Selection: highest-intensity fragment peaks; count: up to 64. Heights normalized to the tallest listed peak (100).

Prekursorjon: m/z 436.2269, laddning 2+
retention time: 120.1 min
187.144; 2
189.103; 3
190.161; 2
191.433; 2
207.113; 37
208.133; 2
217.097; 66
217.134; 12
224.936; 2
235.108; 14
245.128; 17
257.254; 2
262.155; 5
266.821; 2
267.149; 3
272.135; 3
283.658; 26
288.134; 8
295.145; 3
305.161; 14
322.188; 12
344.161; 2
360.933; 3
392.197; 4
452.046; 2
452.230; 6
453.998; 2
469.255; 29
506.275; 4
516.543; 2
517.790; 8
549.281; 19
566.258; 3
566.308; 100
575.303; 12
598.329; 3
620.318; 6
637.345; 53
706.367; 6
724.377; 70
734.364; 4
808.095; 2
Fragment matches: 207.11 [a2], 217.10 [b2-H2O], 217.13 [internal PF-CO], 235.11 [b2], 245.13 [internal PF], 267.15 [internal FF-CO], 283.66 [y4²⁺], 288.13 [b3-H2O], 295.15 [internal FF], 305.16 [y2-NH3], 322.19 [y2], 392.20 [internal PFF], 452.23 [y3-NH3], 469.26 [y3], 549.28 [y4-NH3], 566.31 [y4], 620.32 [y5-NH3], 637.35 [y5], 706.37 [y6-H2O], 724.38 [y6]
Interpretation: FSAPFFR
Confidence: almost certain, 99%
Mods: none | Calculated mass: 870.4388 Da | Intensity explained: 87% | Backbone bonds with an ion: 5 of 6 | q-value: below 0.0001 | Source protein: Probable glycine dehydrogenase (decarboxylating) subunit 1 (gcvPA, Q8KC05) | Order not fixed by the main ion series: F6-R7

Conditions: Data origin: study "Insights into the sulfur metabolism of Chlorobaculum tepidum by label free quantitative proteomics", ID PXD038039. Source species: Chlorobaculum tepidum TLS. The protease used was trypsin. Fragmentation was carried out by HCD.